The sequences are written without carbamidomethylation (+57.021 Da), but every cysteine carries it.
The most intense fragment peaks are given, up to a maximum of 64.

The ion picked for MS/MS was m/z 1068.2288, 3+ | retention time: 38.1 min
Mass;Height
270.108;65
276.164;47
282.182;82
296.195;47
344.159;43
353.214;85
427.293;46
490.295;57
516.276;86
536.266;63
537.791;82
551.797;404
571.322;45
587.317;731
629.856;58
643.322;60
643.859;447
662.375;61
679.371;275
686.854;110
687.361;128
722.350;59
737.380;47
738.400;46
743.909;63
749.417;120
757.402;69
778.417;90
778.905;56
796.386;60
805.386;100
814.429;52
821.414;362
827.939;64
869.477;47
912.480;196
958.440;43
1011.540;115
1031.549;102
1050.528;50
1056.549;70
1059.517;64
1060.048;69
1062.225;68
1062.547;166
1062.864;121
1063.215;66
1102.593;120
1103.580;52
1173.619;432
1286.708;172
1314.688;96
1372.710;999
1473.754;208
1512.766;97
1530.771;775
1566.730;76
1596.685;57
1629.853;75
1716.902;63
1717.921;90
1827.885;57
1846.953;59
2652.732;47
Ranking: {"GVLHAEDVPLAAIAESVGTPTYVYSTATLTR": "99%"}
Explained intensity: 79%
Bond coverage: 18 of 30
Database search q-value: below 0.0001
Measured neutral mass: 3201.665 Da
Marked peaks: y2 276.164 | int PLA 282.182 | int PLAA 353.214 | y4 490.295 | b10^2+ 516.276 | b11^2+ 551.797 | b12^2+ 587.317 | b13^2+ 643.859 | y6 662.375 | b14^2+ 679.371 | y12^2+ 686.854 | y12^2+ iso1 687.361 | b7 722.350 | y13^2+ 737.380 | b15^2+ 743.909 | y7 749.417 | b16-H2O^2+ 778.417 | b8 821.414 | b17-H2O^2+ 827.939 | y8 912.480 | y9 1011.540 | b10 1031.549 | precursor-H2O^3+ 1062.225 | precursor-NH3^3+ 1062.547 | b11 1102.593 | b12 1173.619 | b13 1286.708 | y12 1372.710 | y13 1473.754 | y14-H2O 1512.766 | y14 1530.771 | y15 1629.853 | y16 1716.902 | y17-H2O 1827.885

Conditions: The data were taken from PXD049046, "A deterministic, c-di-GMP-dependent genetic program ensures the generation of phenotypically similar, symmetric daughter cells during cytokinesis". The sample derives from Myxococcus xanthus. Digest: trypsin. Spectra were recorded on Orbitrap Exploris 480 using HCD fragmentation.